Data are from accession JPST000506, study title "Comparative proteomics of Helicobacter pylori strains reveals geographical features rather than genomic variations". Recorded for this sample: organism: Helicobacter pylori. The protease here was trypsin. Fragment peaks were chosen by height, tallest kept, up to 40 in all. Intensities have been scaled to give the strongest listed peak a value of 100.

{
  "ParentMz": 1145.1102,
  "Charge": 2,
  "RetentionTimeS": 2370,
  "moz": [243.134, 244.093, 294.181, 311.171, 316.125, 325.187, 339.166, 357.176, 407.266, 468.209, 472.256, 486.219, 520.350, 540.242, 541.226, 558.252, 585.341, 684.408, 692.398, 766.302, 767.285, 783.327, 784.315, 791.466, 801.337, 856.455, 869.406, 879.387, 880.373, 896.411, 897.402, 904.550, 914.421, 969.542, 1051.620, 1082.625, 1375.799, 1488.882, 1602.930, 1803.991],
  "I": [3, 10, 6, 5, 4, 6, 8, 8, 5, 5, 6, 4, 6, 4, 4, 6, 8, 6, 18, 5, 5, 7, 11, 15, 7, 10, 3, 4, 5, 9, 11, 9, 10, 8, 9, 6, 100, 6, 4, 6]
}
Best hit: ENLESNNIPNLFIVGDILFK (firm)
Modified residues: none
Formula: C105H165N25O32
Calculated monoisotopic mass: 2288.2052 Da
Intensity explained: 83%
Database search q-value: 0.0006
Precursor neutral mass: 2288.206 Da
Peak assignments: y12 1375.799, y6 692.398, y7 791.466, b8-NH3 897.402, b7-NH3 784.315, b8 914.421, b2 244.093, b8-H2O 896.411, y9 1051.620, y8 904.550, b3-H2O 339.166, b3 357.176, int(PNLFI) 585.341, b7-H2O 783.327, b7 801.337, int(PNLFIV) 684.408, y4 520.350, y2 294.181, y13 1488.882, int(PNLF) 472.256, int(NIP) 325.187, y16 1803.991, b4-H2O 468.209, y3 407.266, y14 1602.930, int(SNN) 316.125, b4 486.219, int(LE) 243.134